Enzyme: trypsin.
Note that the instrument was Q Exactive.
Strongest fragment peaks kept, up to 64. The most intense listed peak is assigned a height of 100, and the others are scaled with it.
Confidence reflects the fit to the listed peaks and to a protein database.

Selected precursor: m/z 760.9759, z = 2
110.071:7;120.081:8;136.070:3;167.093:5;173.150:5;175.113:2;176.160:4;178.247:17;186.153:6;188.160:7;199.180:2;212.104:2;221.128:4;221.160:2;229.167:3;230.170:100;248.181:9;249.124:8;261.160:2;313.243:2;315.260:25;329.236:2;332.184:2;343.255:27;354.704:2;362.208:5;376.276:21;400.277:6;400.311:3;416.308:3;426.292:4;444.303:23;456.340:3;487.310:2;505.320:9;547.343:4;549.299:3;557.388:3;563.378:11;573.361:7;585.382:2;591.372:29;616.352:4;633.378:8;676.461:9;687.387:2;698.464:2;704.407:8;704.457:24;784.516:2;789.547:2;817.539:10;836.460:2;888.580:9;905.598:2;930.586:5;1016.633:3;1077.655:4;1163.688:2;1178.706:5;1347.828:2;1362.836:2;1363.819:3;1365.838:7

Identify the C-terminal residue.
It is lysine (K).

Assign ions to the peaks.
| m/z | ion |
|---|---|
| 120.081 | F immonium |
| 221.128 | int TF-CO |
| 230.170 | intact tag |
| 249.124 | int TF |
| 261.160 | int FL |
| 315.260 | a1 |
| 343.255 | b1 |
| 362.208 | int TFL |
| 376.276 | y1 |
| 416.308 | a2 |
| 426.292 | b2-H2O |
| 444.303 | b2 |
| 487.310 | y2-H2O |
| 505.320 | y2 |
| 563.378 | a3 |
| 573.361 | b3-H2O |
| 591.372 | b3 |
| 616.352 | y3-NH3 |
| 633.378 | y3 |
| 676.461 | a4 |
| 687.387 | y4-NH3 |
| 704.457 | b4 |
| 789.547 | a5 |
| 817.539 | b5 |
| 888.580 | b6 |
| 930.586 | y6 |
| 1016.633 | b7 |
| 1077.655 | y7 |
| 1178.706 | y8 |

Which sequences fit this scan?
(tmt)-ITFLIAQEK(tmt)
P(correct): 0.99

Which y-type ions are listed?
y1, y2, y3, y6, y7 and y8.